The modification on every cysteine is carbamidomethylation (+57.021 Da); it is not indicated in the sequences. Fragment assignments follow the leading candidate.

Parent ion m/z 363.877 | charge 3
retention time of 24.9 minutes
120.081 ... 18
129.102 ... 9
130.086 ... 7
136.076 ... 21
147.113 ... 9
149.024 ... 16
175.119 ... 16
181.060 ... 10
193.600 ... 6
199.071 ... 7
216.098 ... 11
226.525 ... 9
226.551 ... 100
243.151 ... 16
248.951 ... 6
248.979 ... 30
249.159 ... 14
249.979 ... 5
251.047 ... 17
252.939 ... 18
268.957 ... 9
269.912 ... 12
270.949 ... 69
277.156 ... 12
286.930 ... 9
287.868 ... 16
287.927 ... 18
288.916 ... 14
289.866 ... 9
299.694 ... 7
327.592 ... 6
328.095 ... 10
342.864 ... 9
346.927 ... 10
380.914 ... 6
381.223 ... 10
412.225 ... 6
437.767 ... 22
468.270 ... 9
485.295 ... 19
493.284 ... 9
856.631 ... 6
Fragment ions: y1 +R 175.119 | y4 +PGR 485.295 | y4²⁺ 243.151 | y5²⁺ +I 299.694 | y6²⁺ +Y 381.223 | y7²⁺ +L 437.767 | b2 +SQ 216.098 | y4-NH3 468.270 | y8-NH3²⁺ 493.284 | b2-NH3 199.071 | Y immonium 136.076
Hits: {"SQLYIPGRR": "almost certain, 99%"}
Share of listed intensity explained: 23% | Residues the ladder does not order: S1-Q2, P6-R8

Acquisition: Source species: Fomitopsis pinicola. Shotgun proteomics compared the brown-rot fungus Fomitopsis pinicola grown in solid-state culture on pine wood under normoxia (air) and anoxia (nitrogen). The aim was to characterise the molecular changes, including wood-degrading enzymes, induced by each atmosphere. Peptides were produced with trypsin as the protease. Instrument of acquisition: Orbitrap Exploris 480.